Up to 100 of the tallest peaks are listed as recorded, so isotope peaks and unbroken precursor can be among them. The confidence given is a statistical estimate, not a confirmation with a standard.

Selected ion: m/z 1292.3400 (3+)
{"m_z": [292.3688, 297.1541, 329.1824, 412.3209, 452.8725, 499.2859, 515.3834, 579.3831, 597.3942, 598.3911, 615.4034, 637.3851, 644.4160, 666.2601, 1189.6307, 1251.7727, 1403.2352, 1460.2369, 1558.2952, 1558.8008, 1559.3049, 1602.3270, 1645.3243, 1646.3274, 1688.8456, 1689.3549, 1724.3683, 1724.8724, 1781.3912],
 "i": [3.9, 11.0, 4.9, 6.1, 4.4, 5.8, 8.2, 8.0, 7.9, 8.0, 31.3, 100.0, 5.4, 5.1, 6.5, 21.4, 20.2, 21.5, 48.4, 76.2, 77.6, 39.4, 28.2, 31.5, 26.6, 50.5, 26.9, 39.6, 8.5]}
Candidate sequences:
  GVSALASSSPVDQTSILNENIDFIMNALDLDRVTIR [uncertain]
Peak labels: b4-H2O (297.1541), b6 (499.2859), y5 (644.4160), y25++ (1460.2369), y27++ (1558.2952), y27++ M+1 (1558.8008), y27++ M+2 (1559.3049), y29++ (1645.3243), y30++ (1688.8456), y30++ M+1 (1689.3549), y31++ (1724.3683), y31++ M+1 (1724.8724)

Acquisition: Organism(s): Caenorhabditis elegans. Cleavage enzyme: trypsin. Analysis was carried out on Q Exactive.